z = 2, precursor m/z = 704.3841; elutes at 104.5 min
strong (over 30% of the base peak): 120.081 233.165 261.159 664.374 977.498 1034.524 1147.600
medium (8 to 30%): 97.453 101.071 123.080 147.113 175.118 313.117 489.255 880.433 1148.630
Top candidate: IFIGPTDGSVFVR [90%]
Elemental formula: C66H102N16O18 | Monoisotopic mass: 1406.7558 Da | Precursor error: -1.5 ppm | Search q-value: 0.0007 | Protein: C-CAP/cofactor C-like domain-containing protein (CHLRE_06g293250v5, A0A2K3DQJ6) | Location: 58-70 | Taxon: Chlamydomonas reinhardtii | Measured neutral mass: 1406.754 Da | Order taken from the database: I1-F2, P5-D7, G8-V12
Annotation: imm F = 120.081, y1+ = 175.118, a2+ = 233.165, b2+ = 261.159, y9++ = 489.255, y6+ = 664.374, y9+ = 977.498, y10+ = 1034.524, y11+ = 1147.600

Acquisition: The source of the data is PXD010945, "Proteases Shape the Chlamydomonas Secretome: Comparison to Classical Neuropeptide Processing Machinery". The sample was sourced from Chlamydomonas reinhardtii. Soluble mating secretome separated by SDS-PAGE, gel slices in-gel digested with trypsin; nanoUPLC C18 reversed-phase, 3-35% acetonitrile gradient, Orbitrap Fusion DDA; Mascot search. Experimental condition: material: soluble secretome of mating gametes; extract: SDS-PAGE gel slice, tryptic digest. Protease: trypsin. Instrument: Orbitrap Fusion.